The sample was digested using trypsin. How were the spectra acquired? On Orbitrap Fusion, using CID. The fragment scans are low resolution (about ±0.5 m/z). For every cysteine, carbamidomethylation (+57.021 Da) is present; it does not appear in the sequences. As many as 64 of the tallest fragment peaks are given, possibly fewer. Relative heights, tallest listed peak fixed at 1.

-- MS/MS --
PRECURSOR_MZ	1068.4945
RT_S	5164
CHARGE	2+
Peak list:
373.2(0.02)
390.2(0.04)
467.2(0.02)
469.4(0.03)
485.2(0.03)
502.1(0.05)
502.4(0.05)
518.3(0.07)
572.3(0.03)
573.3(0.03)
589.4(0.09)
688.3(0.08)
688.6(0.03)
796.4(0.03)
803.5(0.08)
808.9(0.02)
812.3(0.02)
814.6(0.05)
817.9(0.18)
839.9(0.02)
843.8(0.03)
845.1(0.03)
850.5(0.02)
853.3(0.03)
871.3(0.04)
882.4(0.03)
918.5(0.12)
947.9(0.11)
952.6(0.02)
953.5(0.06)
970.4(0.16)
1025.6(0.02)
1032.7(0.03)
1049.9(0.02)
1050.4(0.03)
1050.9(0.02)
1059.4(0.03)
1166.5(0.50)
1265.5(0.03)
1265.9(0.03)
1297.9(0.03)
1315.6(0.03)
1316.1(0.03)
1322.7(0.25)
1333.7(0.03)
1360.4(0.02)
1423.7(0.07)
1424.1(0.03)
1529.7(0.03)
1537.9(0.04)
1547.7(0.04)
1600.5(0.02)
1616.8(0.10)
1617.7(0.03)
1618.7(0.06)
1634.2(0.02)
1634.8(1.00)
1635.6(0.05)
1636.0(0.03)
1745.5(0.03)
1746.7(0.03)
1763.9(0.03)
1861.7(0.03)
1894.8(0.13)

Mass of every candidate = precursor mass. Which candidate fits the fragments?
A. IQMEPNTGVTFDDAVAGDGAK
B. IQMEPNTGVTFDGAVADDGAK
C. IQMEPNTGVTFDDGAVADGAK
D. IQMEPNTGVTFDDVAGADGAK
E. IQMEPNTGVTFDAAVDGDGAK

D, that is, IQMEPNTGVTFDDVAGADGAK. Matched b and y ions by option: 25 for A, 22 for B, 23 for C, 27 for D and 22 for E.

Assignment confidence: 99%
Peak annotations: 390.2 [y4], 485.2 [b4-NH3], 502.4 [b4], 518.3 [y6], 572.3 [y7-NH3], 589.4 [y7], 688.3 [y8], 796.4 [b7-H2O], 803.5 [y9], 814.6 [b7], 817.9 [y17++], 853.3 [b8-H2O], 871.3 [b8], 918.5 [y10], 947.9 [y19++], 952.6 [b9-H2O], 953.5 [b9-NH3], 970.4 [b9], 1166.5 [y12], 1315.6 [b12-H2O], 1322.7 [y14], 1333.7 [b12], 1423.7 [y15], 1529.7 [b14-H2O], 1537.9 [y16], 1547.7 [b14], 1616.8 [y17-H2O], 1617.7 [y17-H2O isotope], 1618.7 [b15], 1634.8 [y17], 1635.6 [y17 isotope], 1763.9 [y18], 1861.7 [b18], 1894.8 [y19]